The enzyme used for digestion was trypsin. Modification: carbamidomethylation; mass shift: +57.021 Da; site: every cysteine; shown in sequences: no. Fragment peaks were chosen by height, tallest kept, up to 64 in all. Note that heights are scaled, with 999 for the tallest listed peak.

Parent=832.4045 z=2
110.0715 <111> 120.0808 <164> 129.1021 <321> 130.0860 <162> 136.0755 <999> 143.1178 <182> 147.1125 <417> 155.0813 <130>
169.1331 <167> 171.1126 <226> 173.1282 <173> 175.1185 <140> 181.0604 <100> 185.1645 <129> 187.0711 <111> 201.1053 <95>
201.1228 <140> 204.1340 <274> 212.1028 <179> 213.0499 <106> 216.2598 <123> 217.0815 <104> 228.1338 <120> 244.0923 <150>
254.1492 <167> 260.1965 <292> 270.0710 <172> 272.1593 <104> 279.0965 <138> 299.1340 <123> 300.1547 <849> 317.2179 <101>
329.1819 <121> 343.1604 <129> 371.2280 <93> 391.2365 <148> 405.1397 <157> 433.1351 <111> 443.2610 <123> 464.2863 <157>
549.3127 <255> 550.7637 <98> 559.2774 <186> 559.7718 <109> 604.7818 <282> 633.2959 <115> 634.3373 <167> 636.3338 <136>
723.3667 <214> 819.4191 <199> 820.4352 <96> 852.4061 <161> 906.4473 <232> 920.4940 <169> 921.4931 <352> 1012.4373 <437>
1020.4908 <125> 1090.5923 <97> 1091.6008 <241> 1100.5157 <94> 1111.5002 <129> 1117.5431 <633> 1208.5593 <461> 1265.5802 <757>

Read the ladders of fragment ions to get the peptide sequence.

In neutral form, the 2+ precursor at m/z 832.4045 has a mass of 1662.794 Da.

y-ion ladder, read starting at the C-terminus, from H2O plus a proton (19.018):
y1 147.1125: +128.0947 = K
y2 204.1340: +57.0215 = G
y3 317.2179: +113.0839 = L/I
y4 464.2863: +147.0684 = F
y6 636.3338: +172.0475 = a gap, perhaps D + G
y7 723.3667: +87.0329 = S
y8 852.4061: +129.0394 = E
y9 1012.4373: +160.0312 = C(+57.02)
y10 1111.5002: +99.0629 = V
y11 1208.5593: +97.0591 = P
y12 1265.5802: +57.0209 = G
Interval from the last y ion to the full peptide (MH+): 398.22 = a stretch that the mass alone does not identify

We read the b series from the N-terminus, starting from a proton (1.007):
b? 187.0711: +186.0638 = a gap, perhaps W, or A + D, or E + G
b? 300.1547: +113.0836 = L/I

Between the cleavages of b 300.1547 and y 1265.5802, by the precursor mass: 99.07 = V

These steps get as far as <186.0638>LVGPVCES<172.0475>FLGK, leaving the gaps open. Each L may be isoleucine.

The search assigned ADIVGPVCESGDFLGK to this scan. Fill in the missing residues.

186.0638 = AD (calculated 186.064)
172.0475 = GD (calculated 172.048)
Whole peptide: calculated 1662.792 Da, measured 1662.794.

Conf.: confident
Peak identities: 120.0808 (immonium F), 129.1021 (y1-H2O), 130.0860 (y1-NH3), 147.1125 (y1), 187.0711 (b2), 204.1340 (y2), 254.1492 (int. VGP), 272.1593 (a3), 300.1547 (b3), 317.2179 (y3), 464.2863 (y4), 604.7818 (y11++), 633.2959 (y12++), 636.3338 (y6), 723.3667 (y7), 852.4061 (y8), 1012.4373 (y9), 1111.5002 (y10), 1208.5593 (y11), 1265.5802 (y12)